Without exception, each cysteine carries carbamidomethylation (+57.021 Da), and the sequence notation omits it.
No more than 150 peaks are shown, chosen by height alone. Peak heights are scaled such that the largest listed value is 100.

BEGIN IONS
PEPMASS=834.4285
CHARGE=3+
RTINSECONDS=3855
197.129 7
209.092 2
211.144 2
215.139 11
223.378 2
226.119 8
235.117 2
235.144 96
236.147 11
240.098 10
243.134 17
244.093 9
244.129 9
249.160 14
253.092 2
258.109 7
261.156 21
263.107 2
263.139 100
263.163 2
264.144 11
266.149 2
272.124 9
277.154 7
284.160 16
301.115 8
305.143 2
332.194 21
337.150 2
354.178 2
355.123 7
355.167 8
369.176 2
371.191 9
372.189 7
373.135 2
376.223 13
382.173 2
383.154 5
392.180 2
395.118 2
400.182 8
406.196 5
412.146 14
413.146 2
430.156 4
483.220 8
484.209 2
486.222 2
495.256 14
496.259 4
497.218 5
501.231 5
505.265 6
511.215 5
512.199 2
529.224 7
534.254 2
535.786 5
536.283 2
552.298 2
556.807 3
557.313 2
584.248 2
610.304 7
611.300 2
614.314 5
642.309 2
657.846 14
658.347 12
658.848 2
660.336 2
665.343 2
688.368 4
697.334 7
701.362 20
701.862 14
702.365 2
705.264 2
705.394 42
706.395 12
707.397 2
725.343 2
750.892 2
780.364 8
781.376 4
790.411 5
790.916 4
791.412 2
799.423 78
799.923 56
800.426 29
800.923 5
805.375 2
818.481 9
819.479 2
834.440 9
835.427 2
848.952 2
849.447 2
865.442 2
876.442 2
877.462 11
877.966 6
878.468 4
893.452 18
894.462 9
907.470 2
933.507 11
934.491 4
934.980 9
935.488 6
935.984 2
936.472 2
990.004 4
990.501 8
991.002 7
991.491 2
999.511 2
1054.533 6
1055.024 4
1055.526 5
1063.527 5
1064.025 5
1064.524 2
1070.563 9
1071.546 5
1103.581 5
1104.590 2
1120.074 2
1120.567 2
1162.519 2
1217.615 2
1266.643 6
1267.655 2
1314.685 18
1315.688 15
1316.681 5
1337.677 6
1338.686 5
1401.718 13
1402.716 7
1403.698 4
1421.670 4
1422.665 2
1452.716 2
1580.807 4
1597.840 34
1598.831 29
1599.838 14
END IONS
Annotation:
261.156	y2 +NK
332.194	y3 +A
495.256	y4 +Y
705.394	y6 +PL
818.481	y7 +I
933.507	y8 +D
1070.563	y9 +H
535.786	y9++
1314.685	y11 +PF
657.846	y11++
1401.718	y12 +S
701.362	y12++
750.892	y13++ +V
1597.840	y14 +P
799.423	y14++
848.952	y15++ +V
877.462	y16++ +G
934.980	y17++ +D
1063.527	y19++ +EQ
1120.074	y20++ +I
263.139	b2 +VY
376.223	b3 +I
505.265	b4 +E
805.375	b7 +QDG
244.129	y2-NH3
688.368	y6-NH3
1580.807	y14-NH3
790.411	y14-H2O++
990.004	y18-H2O++
990.501	y18-NH3++
1054.533	y19-H2O++
1266.643	b12-H2O
235.144	a2
197.129	VP internal
211.144	IP internal
215.139	IE-CO internal
240.098	EQ-H2O internal
243.134	IE internal
244.093	QD internal
249.160	YI-CO internal
253.092	HD internal
258.109	EQ internal
266.149	PVS-H2O internal
272.124	DGV internal
277.154	YI internal
284.160	PVS internal
301.115	QDG internal
355.123	EQD-H2O internal
369.176	DGVP internal
371.191	IEQ internal
373.135	EQD internal
400.182	QDGV internal
406.196	YIE internal
430.156	EQDG internal
486.222	IEQD internal
497.218	PFHD internal
534.254	YIEQ internal
665.343	PVSPFH internal
236.147	a2 iso1
264.144	b2 iso1
496.259	y4 iso1
536.283	y9++ iso1
658.347	y11++ iso1
658.848	y11++ iso2
701.862	y12++ iso1
702.365	y12++ iso2
706.395	y6 iso1
707.397	y6 iso2
790.916	y14-H2O++ iso1
791.412	y14-H2O++ iso2
799.923	y14++ iso1
800.426	y14++ iso2
800.923	y14++ iso3
819.479	y7 iso1
849.447	y15++ iso1
877.966	y16++ iso1
878.468	y16++ iso2
935.488	y17++ iso1
935.984	y17++ iso2
991.002	y18-NH3++ iso1
1064.025	y19++ iso1
1064.524	y19++ iso2
1120.567	y20++ iso1
1267.655	b12-H2O iso1
1315.688	y11 iso1
1316.681	y11 iso2
1402.716	y12 iso1
1598.831	y14 iso1
1599.838	y14 iso2
Assignment: VYIEQDGVPVSPFHDIPLYANK
Match probability: 0.99
Next best: n/a
Mods: none | Molecular formula: C117H173N27O34 | Intensity explained: 81% | Bonds covered: 17 of 21 | Protein match: Inorganic pyrophosphatase (BJF96_g1998, A0A2J8CCJ2) | Organism: Verticillium dahliae | Precursor neutral mass: 2500.264 Da

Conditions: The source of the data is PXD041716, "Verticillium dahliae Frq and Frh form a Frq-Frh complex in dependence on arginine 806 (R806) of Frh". The biological material was derived from Verticillium dahliae JR2. Conditions of this sample: strain: JR2; material: mycelium; medium: simulated xylem medium (liquid); time: 2 days. Proteolysis was carried out with trypsin. These are HCD spectra acquired on Q Exactive HF.